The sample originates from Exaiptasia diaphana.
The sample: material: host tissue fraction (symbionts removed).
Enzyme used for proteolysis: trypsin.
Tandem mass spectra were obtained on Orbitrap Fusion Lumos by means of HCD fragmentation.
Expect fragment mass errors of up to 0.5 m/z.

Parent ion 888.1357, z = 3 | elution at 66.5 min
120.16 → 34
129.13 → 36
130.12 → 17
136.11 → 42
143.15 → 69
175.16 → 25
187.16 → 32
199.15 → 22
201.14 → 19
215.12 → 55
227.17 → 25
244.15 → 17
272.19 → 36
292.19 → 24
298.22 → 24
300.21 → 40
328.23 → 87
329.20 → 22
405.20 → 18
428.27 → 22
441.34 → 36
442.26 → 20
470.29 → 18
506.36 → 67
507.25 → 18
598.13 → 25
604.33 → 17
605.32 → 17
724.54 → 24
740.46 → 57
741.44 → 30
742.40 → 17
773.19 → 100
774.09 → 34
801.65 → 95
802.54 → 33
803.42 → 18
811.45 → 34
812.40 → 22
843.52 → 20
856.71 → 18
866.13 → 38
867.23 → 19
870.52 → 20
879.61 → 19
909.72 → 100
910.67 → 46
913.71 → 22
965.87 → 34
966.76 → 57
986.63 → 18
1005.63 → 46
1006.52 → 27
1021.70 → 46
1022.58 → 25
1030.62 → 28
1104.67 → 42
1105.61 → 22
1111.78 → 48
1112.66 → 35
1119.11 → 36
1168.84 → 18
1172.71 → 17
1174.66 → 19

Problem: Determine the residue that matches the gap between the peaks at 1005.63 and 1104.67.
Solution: Taking the difference yields 99.04, in agreement with valine (V), residue mass 99.07.

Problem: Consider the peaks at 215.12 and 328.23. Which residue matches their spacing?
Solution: The step is 113.11; leucine or isoleucine (L/I) has residue mass 113.08 and matches it.

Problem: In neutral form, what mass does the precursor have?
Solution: That works out to 2661.385 Da: (m/z − 1.00728) × 3.

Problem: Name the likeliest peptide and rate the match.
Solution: DVLLYQLSEGPPFVVH(+57.02)APTGPVNR - fairly high

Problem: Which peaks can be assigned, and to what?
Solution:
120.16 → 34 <imm. F>
129.13 → 36 <?>
130.12 → 17 <?>
136.11 → 42 <imm. Y>
143.15 → 69 <?>
175.16 → 25 <y(1)>
187.16 → 32 <a(2)>
199.15 → 22 <?>
201.14 → 19 <?>
215.12 → 55 <b(2)>
227.17 → 25 <?>
244.15 → 17 <?>
272.19 → 36 <?>
292.19 → 24 <?>
298.22 → 24 <?>
300.21 → 40 <a(3)>
328.23 → 87 <b(3)>
329.20 → 22 <?>
405.20 → 18 <?>
428.27 → 22 <?>
441.34 → 36 <b(4)>
442.26 → 20 <?>
470.29 → 18 <?>
506.36 → 67 <?>
507.25 → 18 <?>
598.13 → 25 <?>
604.33 → 17 <b(5)>
605.32 → 17 <?>
724.54 → 24 <y(13) 2+>
740.46 → 57 <y(7)>
741.44 → 30 <y(7) iso1>
742.40 → 17 <?>
773.19 → 100 <y(14) 2+>
774.09 → 34 <?>
801.65 → 95 <y(15) 2+>
802.54 → 33 <?>
803.42 → 18 <?>
811.45 → 34 <y(8)>
812.40 → 22 <y(8) iso1>
843.52 → 20 <?>
856.71 → 18 <?>
866.13 → 38 <y(16) 2+>
867.23 → 19 <?>
870.52 → 20 <?>
879.61 → 19 <?>
909.72 → 100 <y(17) 2+>
910.67 → 46 <?>
913.71 → 22 <?>
965.87 → 34 <y(18) 2+>
966.76 → 57 <?>
986.63 → 18 <?>
1005.63 → 46 <y(9)>
1006.52 → 27 <y(9) iso1>
1021.70 → 46 <?>
1022.58 → 25 <?>
1030.62 → 28 <?>
1104.67 → 42 <y(10)>
1105.61 → 22 <y(10) iso1>
1111.78 → 48 <y(20) 2+>
1112.66 → 35 <?>
1119.11 → 36 <?>
1168.84 → 18 <?>
1172.71 → 17 <?>
1174.66 → 19 <?>

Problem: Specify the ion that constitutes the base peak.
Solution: That's y(17) 2+ at m/z 909.72, in other words the last 17 residues (SEGPPFVVHAPTGPVNR), charge 2+.

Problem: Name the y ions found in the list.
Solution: y1, y7, y8, y9, y10, y13, y14, y15, y16, y17, y18 and y20.